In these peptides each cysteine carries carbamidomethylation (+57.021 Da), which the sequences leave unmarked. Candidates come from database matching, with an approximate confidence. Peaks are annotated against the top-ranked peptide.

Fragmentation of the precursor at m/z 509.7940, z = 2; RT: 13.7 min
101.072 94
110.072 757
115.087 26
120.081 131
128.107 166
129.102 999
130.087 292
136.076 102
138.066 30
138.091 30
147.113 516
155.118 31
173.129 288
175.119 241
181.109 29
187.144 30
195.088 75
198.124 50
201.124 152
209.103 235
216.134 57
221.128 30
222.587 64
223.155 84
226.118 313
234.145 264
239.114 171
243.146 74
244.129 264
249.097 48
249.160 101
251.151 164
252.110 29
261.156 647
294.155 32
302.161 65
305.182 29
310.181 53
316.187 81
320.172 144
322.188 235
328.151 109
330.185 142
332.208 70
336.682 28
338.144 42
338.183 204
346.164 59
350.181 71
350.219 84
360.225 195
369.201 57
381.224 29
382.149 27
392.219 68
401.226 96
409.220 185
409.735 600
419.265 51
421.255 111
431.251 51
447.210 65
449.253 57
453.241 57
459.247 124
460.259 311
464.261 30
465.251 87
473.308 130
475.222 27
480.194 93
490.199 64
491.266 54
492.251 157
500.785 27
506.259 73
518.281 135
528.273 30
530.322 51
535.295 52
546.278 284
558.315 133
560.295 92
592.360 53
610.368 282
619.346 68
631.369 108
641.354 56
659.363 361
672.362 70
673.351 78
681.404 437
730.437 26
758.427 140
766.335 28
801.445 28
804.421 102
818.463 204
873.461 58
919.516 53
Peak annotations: 110.072: imm H, 129.102: y1-H2O, 130.087: y1-NH3, 147.113: y1, 173.129: a2, 181.109: int. HA-CO, 201.124: b2, 209.103: int. HA, 223.155: int. HL-CO, 239.114: int. TH, 243.146: y2-H2O, 244.129: y2-NH3, 251.151: int. HL, 261.156: y2, 320.172: b3-H2O, 322.188: int. AHL, 330.185: b6 2+, 338.183: b3, 346.164: int. HAH, 350.219: int. HLV, 360.225: y3, 381.224: a4, 401.226: y7-NH3 2+, 409.220: b4, 409.735: y7 2+, 421.255: int. AHLV, 447.210: int. THAH, 459.247: int. HAHL, 460.259: y8 2+, 464.261: int. HLVN, 473.308: y4, 500.785: prec-H2O 2+, 518.281: a5, 528.273: b5-H2O, 546.278: b5, 610.368: y5, 631.369: a6, 641.354: b6-H2O, 659.363: b6, 681.404: y6, 730.437: a7, 758.427: b7, 818.463: y7, 919.516: y8
Putative peptide: VTHAHLVNK (prob. 0.99)
Modifications: none
Formula: C45H75N15O12
Error: +1.5 ppm
Intensity explained: 69%
Organism: Homo sapiens
Precursor neutral mass: 1017.573 Da

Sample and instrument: Sample: Homo sapiens. Recorded for this sample: material: liver tissue; method: LC-MS/MS, Q Exactive HF. Frag. method: HCD.